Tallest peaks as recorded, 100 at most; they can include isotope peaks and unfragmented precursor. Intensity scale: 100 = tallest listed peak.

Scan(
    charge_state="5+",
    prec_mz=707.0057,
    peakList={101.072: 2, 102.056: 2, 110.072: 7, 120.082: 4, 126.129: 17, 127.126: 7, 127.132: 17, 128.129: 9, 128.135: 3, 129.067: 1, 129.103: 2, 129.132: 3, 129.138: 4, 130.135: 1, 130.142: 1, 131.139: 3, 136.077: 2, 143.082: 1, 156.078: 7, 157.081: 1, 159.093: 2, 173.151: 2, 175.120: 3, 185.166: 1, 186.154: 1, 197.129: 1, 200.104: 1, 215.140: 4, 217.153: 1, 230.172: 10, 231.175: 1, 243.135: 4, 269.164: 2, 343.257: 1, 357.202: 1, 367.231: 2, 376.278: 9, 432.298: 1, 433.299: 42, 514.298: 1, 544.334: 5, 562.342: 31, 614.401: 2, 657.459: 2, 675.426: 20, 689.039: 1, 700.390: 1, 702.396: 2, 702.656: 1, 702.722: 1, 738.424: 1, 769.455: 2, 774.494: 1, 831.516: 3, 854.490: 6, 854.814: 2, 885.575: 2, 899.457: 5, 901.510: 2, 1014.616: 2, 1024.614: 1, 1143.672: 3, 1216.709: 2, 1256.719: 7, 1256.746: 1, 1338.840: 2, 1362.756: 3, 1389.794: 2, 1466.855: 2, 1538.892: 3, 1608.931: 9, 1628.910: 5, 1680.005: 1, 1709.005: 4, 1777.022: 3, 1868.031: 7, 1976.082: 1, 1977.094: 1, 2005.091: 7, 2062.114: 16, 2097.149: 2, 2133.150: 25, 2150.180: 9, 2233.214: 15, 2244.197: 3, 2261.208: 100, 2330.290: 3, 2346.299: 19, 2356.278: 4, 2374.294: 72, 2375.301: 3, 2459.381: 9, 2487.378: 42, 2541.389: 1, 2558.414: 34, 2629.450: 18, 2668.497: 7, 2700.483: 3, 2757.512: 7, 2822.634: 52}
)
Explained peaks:
mz,ion
376.278,y1
433.299,y2
217.153,y2^2
562.342,y3
675.426,y4
774.494,y5
831.516,y6
367.231,b1
514.298,b2
357.202,b4^2
899.457,b6
1256.719,b7
1466.855,b9
769.455,b10^2
1608.931,b11
1868.031,b13
2005.091,b14
2062.114,b15
2133.150,b16
2261.208,b17
2374.294,b18
2487.378,b19
2558.414,b20
2629.450,b21
2700.483,b22
2757.512,b23
544.334,y3-H2O
2244.197,b17-NH3
2356.278,b18-H2O
2541.389,b20-NH3
1977.094,a14
2233.214,a17
2346.299,a18
2459.381,a19
129.067,int(GA)
143.082,int(AA)
200.104,int(AQ)
215.140,int(LE-CO)
243.135,int(LE)
101.072,immonium Q
102.056,immonium E
110.072,immonium H
120.082,immonium F
230.172,whole tag
126.129,reporter ion
127.126,reporter ion
127.132,reporter ion
128.129,reporter ion
128.135,reporter ion
129.132,reporter ion
129.138,reporter ion
130.135,reporter ion
130.142,reporter ion
131.139,reporter ion
231.175,whole tag 13C
2375.301,b18 13C
Peptide matches:
  [TMT6plex]-HFAQADK[TMT6plex]PIAAVC[Carbamidomethyl]HGAQLLAAAGVLEGK[TMT6plex], probability 0.99
Mods: a TMT 6/10/11-plex tag on the N-terminus, a TMT 6/10/11-plex tag on K7, carbamidomethylation on C13 and a TMT 6/10/11-plex tag on K28
Chemical formula: C150[13C]12H263N40[15N]3O42S
Precursor mass error: +3.4 ppm
Intensity explained: 80%
Cleavages seen: 23 of 27
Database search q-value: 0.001
Taxon: Cupriavidus necator
Precursor neutral mass: 3529.992 Da
Stretches of unproven order: A3-Q4, A5-D6, P8-I9, V12-C13

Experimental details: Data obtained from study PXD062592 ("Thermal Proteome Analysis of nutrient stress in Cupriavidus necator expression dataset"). The sample was prepared from Cupriavidus necator H16. Proteolysis was carried out with trypsin. Spectra were acquired on Q Exactive. Fragment m/z values are singly charged equivalents where a charge could be assigned, and as recorded otherwise.